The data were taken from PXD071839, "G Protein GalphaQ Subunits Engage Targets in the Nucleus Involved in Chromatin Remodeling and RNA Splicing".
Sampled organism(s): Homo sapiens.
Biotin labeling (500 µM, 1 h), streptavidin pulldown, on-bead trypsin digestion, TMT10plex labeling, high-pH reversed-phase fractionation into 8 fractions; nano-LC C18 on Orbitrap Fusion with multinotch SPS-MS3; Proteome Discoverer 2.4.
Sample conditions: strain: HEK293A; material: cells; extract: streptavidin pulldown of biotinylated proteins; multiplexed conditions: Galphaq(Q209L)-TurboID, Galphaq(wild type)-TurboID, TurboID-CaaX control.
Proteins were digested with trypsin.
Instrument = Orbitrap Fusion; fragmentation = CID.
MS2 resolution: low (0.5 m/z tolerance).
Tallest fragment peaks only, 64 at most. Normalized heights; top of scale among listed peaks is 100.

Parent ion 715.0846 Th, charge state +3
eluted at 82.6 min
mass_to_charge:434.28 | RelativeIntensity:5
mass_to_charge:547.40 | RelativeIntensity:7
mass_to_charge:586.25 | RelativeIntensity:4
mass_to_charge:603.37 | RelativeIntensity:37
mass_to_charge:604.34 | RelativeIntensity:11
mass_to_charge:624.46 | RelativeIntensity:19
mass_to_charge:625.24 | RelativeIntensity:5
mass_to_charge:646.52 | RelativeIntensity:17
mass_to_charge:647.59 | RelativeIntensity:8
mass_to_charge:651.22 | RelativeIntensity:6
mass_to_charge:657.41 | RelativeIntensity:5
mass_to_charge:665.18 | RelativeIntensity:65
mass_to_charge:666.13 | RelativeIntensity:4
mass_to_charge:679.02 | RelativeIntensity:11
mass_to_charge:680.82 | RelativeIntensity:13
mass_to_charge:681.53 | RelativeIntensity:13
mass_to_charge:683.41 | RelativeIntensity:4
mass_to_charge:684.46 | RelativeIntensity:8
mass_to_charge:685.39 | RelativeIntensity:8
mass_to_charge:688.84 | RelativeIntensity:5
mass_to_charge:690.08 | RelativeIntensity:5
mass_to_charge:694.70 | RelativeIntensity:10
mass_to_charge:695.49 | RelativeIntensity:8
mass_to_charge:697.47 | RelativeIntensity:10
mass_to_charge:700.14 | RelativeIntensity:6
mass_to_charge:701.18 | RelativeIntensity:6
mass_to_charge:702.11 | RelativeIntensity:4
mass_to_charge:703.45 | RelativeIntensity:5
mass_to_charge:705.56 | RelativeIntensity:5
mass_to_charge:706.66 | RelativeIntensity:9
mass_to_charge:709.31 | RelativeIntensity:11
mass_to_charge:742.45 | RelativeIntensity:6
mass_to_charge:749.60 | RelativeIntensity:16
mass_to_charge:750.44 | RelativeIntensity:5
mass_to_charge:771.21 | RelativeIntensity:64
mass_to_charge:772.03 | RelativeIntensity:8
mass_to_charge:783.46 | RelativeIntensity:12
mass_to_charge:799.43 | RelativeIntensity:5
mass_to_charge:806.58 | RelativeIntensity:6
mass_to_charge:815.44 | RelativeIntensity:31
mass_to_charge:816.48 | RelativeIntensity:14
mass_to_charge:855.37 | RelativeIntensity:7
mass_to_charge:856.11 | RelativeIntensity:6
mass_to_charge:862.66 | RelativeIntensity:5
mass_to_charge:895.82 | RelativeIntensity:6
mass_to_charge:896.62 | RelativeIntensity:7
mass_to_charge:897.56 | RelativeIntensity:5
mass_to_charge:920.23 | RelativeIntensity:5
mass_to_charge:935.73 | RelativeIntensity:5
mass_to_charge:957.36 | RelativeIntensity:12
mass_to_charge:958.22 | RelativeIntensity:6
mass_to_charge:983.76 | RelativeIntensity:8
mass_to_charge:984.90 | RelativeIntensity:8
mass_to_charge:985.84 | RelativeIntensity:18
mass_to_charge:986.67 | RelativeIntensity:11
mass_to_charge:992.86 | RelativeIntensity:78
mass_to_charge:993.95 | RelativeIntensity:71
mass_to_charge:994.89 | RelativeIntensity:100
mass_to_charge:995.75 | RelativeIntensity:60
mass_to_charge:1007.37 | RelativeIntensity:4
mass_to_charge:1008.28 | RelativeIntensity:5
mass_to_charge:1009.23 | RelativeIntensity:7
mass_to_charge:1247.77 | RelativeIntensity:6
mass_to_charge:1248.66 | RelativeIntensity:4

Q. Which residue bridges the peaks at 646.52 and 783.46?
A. A residue mass of 137.06, that of histidine (H), matches the observed gap of 136.94.

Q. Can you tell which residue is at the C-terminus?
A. R, that is, arginine.

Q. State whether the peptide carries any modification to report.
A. Yep: a TMTpro tag on the N-terminus and a TMTpro tag on K6.

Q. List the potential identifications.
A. (tmtpro)-ELVHIK(tmtpro)PDQSNVR - 0.99

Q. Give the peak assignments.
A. y(5) = 603.37 | y(7) = 815.44 | y(8) = 1247.77 | y(9)++ = 680.82 | y(10)++ = 749.60 | b(1) = 434.28 | b(2) = 547.40 | b(3) = 646.52 | b(4) = 783.46 | b(5) = 896.62 | b(6)++ = 665.18 | b(8)++ = 771.21 | b(11)++ = 935.73 | y(8)++ or b(11)+++ = 624.46 | p-H2O+++ = 709.31 | y(5) isotope = 604.34 | b(3) isotope = 647.59 | y(7) isotope = 816.48 | y(8) isotope = 1248.66